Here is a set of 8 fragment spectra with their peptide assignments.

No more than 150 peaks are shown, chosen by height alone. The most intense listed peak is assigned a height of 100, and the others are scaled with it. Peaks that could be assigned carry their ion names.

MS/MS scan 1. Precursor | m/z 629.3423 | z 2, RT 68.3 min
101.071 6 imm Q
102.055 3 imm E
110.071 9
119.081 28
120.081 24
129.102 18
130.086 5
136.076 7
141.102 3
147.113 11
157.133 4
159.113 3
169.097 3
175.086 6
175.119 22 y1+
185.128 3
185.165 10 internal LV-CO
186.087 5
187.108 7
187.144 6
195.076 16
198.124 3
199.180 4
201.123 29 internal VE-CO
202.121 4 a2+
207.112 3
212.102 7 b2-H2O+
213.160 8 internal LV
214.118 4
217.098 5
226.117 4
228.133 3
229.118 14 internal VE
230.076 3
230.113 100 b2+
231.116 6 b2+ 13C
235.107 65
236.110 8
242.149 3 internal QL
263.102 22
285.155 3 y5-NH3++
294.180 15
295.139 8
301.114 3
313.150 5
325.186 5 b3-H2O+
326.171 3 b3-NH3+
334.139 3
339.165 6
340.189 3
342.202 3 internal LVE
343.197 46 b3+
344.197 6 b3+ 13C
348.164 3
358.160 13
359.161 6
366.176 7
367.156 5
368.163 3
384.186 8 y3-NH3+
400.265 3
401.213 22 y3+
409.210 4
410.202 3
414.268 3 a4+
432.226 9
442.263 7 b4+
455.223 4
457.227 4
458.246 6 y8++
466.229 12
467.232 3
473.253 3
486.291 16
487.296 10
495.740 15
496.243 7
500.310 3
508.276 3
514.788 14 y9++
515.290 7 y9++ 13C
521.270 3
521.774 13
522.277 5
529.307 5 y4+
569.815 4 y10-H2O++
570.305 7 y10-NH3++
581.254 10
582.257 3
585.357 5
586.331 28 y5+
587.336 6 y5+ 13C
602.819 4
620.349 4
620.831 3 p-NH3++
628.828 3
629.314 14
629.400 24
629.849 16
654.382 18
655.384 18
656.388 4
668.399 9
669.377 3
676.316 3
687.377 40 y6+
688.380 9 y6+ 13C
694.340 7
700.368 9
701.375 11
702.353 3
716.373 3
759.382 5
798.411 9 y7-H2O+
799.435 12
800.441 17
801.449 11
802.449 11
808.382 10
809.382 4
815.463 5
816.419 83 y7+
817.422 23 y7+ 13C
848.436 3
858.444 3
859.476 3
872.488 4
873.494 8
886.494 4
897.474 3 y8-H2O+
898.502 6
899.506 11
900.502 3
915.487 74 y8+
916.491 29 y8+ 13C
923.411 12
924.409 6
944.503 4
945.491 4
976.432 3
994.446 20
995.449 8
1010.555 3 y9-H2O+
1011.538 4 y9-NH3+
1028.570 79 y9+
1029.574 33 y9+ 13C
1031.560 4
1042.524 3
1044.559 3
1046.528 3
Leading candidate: TQLVETGKPER - confident, 99%
Matched intensity: 48%
Bonds covered: 8 of 10

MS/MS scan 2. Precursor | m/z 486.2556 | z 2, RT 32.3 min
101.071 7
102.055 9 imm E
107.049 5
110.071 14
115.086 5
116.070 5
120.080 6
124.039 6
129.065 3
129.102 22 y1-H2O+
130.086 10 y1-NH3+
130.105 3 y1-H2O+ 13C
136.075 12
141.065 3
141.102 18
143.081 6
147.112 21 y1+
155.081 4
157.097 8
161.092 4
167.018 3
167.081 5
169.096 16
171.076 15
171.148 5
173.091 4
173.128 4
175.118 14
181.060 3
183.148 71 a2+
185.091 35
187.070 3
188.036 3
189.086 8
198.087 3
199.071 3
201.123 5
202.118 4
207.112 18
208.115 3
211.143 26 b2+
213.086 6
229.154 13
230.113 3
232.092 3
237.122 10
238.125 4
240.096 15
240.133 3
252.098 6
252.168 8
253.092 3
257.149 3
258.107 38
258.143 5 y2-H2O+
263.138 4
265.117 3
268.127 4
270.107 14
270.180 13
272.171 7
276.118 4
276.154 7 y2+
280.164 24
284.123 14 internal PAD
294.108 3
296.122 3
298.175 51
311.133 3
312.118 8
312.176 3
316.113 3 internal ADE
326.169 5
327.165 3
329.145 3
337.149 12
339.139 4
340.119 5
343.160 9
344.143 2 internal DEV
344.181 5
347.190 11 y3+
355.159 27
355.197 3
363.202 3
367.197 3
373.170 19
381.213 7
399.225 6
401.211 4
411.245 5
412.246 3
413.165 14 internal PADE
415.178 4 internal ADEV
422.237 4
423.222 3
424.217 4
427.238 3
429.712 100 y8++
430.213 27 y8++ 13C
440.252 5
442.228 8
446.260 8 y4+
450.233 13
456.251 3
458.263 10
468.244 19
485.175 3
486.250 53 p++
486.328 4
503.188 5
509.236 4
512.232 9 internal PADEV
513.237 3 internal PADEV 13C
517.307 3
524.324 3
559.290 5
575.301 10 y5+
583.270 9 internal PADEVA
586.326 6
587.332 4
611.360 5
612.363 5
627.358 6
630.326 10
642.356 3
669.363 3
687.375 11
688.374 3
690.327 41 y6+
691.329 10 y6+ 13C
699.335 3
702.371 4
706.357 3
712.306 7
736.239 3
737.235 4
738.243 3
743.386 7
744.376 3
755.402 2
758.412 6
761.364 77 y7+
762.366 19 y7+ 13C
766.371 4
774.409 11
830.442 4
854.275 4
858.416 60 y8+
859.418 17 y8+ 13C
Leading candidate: IPADEVAEK - confident, 99%
Matched intensity: 44%
Bonds covered: 8 of 8

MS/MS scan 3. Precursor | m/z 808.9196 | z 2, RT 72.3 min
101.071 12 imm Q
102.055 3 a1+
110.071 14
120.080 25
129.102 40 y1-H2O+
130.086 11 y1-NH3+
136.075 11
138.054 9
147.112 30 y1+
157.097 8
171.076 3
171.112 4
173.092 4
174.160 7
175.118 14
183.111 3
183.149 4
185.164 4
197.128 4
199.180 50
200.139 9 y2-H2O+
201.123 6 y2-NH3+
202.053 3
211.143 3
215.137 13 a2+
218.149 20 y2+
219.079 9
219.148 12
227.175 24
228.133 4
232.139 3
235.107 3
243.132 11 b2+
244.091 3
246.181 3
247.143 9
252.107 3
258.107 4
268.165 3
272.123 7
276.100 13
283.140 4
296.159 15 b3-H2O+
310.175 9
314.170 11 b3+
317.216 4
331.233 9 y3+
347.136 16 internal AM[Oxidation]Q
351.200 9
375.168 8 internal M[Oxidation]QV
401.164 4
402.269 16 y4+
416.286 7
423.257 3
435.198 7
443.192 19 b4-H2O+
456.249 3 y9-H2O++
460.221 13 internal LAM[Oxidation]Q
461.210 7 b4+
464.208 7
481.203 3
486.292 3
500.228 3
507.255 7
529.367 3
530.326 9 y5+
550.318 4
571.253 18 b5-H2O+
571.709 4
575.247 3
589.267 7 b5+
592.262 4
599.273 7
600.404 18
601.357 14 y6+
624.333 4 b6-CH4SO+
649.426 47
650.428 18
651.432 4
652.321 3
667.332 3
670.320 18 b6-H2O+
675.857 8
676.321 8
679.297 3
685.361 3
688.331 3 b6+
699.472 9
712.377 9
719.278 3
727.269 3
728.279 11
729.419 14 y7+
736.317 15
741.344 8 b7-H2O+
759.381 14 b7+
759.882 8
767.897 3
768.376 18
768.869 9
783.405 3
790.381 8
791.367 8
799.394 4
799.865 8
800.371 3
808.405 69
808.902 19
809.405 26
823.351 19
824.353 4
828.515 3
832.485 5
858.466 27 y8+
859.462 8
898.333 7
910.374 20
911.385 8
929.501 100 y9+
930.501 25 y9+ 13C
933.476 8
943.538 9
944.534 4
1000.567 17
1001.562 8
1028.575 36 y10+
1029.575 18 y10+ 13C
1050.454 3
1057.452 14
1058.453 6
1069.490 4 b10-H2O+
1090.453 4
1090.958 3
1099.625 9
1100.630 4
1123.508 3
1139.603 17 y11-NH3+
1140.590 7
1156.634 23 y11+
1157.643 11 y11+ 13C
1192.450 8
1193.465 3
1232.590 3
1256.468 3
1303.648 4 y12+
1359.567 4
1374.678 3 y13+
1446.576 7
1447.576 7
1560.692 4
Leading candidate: ELAM[Oxidation]QVAEQAQALAK - confident, 99%
Matched intensity: 41%
Bonds covered: 13 of 14

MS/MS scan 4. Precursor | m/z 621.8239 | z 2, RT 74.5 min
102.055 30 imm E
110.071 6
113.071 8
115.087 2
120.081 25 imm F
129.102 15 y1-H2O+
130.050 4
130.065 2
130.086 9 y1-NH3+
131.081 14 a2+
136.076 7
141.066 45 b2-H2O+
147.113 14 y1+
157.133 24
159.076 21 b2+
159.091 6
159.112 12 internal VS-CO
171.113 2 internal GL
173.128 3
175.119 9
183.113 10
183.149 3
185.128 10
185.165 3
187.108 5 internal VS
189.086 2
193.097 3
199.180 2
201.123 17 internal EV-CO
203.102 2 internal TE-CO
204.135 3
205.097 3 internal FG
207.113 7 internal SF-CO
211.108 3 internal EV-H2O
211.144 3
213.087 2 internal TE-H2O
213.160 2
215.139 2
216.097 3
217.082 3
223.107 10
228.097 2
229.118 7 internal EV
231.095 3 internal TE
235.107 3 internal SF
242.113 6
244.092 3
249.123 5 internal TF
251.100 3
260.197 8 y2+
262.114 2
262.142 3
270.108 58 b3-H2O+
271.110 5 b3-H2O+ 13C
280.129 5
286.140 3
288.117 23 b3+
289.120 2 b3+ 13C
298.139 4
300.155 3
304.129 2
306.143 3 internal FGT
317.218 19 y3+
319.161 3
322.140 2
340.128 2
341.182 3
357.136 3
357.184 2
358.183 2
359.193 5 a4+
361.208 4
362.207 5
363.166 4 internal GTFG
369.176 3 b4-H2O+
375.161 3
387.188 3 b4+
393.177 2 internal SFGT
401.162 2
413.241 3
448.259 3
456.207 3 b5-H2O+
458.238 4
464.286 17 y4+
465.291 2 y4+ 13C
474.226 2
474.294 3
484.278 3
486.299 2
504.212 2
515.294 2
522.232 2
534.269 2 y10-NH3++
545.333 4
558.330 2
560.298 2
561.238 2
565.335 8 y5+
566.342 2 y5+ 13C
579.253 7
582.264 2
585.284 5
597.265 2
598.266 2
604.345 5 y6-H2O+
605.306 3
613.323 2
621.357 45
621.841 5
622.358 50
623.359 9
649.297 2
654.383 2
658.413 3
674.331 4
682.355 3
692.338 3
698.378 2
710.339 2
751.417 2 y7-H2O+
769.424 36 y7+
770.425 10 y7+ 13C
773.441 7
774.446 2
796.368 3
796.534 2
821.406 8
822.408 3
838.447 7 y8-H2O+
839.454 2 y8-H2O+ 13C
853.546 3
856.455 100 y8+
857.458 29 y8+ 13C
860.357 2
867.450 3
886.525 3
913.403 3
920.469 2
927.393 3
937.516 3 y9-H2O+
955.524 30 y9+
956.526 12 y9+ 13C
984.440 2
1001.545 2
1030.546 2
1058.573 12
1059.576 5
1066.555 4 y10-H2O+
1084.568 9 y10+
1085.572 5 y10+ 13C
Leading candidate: GTEVSFGTFGLK - confident, 99%
Matched intensity: 60%
Bonds covered: 9 of 11

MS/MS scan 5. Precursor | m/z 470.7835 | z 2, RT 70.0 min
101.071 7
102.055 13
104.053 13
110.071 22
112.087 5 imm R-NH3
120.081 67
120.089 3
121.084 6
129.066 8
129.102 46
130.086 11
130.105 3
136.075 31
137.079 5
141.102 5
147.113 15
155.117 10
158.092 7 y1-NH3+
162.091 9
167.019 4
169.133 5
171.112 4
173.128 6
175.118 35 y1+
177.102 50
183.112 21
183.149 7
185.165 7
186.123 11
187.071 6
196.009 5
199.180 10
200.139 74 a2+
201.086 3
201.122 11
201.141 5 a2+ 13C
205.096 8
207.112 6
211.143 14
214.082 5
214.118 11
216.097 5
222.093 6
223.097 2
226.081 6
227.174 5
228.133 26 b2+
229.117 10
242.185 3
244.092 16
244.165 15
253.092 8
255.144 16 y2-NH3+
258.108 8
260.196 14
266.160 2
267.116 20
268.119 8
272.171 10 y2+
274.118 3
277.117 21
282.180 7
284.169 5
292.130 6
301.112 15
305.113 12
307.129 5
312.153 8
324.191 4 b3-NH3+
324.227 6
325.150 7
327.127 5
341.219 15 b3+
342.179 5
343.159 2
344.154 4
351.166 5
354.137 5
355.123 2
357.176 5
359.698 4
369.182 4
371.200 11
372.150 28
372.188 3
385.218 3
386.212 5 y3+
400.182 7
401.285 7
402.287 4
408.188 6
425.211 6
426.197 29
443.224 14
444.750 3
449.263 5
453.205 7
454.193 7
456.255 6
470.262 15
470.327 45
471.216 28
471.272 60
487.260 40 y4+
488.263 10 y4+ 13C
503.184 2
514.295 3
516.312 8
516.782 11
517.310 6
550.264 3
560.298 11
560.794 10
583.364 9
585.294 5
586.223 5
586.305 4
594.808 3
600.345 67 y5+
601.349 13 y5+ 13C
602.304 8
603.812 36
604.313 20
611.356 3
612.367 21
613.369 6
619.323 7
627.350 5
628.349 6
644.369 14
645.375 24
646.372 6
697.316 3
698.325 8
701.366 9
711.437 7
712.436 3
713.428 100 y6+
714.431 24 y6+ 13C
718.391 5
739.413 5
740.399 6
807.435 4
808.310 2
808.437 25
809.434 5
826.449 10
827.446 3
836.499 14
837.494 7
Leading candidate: NLLITNPR - confident, 99%
Matched intensity: 25%
Bonds covered: 6 of 7

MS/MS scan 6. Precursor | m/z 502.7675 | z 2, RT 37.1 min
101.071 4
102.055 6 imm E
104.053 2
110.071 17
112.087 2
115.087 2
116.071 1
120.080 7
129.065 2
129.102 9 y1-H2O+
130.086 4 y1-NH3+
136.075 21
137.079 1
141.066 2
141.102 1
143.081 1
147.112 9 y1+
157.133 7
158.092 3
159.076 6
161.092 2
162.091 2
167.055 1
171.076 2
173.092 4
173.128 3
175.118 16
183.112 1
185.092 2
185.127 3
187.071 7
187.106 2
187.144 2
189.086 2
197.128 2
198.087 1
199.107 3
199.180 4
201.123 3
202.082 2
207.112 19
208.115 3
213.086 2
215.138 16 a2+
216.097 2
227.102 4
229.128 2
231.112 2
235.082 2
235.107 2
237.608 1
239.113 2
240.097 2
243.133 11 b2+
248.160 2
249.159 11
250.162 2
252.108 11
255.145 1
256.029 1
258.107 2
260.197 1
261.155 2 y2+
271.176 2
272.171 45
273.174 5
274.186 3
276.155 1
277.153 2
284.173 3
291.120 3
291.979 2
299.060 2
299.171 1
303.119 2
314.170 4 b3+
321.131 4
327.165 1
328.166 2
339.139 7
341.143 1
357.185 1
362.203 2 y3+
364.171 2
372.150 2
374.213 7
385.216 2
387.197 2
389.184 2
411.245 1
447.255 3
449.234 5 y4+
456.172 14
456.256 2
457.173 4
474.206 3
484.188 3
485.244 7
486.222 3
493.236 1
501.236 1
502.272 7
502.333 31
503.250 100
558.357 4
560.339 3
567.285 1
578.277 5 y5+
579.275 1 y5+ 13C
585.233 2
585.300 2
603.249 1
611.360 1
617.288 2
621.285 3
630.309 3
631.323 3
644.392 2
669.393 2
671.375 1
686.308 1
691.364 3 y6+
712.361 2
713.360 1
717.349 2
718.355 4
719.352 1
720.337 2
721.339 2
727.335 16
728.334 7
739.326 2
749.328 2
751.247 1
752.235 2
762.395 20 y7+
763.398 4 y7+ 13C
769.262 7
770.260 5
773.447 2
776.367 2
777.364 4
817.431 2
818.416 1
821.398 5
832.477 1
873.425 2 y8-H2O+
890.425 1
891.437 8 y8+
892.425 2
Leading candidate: IEALESTNK - confident, 99%
Matched intensity: 16%
Bonds covered: 8 of 8

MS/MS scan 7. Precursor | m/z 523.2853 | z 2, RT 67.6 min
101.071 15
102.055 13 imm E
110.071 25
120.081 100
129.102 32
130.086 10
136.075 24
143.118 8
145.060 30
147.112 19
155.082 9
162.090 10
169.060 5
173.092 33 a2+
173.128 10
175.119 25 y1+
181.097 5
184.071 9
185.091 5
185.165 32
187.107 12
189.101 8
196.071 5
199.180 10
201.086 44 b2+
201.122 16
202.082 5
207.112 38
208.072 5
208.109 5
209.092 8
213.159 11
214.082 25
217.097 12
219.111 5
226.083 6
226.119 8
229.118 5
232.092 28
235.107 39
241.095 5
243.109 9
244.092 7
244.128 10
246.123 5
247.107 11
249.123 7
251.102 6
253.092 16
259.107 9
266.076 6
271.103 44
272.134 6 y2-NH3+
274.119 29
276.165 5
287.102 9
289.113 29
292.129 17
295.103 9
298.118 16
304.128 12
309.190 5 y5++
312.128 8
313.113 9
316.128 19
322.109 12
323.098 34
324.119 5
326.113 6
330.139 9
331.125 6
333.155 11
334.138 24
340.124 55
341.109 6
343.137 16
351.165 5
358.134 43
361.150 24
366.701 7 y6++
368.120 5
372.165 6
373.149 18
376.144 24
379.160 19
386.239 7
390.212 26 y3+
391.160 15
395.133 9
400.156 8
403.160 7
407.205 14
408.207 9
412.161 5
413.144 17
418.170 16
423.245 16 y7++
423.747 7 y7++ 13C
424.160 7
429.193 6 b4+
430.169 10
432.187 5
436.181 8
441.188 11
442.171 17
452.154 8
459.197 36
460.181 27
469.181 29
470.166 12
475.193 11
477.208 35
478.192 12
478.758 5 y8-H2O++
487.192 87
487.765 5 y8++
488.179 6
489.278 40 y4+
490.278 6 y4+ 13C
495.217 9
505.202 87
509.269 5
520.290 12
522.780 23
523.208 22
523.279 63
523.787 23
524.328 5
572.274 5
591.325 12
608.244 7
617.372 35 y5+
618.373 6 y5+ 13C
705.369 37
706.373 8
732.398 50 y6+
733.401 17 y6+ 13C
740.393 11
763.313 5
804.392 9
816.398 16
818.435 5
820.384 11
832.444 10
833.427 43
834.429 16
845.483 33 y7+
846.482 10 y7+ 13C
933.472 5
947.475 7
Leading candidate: AELDKVTNR - confident, 99%
Matched intensity: 16%
Bonds covered: 7 of 8

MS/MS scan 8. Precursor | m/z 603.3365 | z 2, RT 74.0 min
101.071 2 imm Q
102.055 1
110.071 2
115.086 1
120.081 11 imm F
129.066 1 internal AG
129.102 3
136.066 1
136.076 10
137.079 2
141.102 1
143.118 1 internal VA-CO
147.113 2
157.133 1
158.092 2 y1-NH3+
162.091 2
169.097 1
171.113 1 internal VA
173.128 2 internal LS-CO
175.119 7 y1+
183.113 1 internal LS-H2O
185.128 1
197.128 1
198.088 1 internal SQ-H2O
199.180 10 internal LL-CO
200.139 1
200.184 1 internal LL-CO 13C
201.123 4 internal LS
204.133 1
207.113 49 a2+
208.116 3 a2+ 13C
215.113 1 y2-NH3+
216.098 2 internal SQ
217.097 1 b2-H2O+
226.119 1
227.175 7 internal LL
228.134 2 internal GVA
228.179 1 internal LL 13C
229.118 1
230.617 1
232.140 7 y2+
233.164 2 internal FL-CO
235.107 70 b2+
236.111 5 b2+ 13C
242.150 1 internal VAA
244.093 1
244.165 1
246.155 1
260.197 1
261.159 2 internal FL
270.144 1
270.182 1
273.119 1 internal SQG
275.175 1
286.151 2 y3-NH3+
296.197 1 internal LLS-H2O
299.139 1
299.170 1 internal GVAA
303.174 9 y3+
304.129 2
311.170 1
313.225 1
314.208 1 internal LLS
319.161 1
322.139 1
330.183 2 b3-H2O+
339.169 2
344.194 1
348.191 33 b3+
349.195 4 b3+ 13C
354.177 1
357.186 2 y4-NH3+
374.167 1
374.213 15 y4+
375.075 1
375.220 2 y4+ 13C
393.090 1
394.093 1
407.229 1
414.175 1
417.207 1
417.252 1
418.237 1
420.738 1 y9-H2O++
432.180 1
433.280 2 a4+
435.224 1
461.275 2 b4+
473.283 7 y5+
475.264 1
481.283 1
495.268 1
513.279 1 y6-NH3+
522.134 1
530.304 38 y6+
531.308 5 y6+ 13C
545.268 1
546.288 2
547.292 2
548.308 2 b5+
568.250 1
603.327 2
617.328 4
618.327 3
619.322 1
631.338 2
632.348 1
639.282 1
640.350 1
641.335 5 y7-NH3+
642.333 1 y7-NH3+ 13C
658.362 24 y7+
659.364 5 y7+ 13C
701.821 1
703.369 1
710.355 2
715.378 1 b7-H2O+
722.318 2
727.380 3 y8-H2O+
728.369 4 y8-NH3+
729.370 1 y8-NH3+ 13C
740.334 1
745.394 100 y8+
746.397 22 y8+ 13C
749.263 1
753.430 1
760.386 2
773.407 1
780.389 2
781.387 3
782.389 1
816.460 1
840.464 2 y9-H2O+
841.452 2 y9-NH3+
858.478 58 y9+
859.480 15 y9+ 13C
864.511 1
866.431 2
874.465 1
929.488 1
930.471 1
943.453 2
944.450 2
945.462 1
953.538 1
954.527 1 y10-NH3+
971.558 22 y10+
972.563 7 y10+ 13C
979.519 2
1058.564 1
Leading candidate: SFLLSQGVAAGR - confident, 99%
Matched intensity: 85%
Bonds covered: 10 of 11

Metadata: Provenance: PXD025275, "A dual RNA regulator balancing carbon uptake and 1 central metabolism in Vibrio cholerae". The material is from Vibrio cholerae O1 biovar El Tor str. N16961. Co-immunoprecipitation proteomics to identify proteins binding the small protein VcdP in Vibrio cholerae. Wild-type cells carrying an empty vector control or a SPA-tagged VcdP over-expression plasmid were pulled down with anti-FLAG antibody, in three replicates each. The protein sample was treated with trypsin for digestion. Spectra were acquired by HCD fragmentation; the instrument was Q Exactive Plus.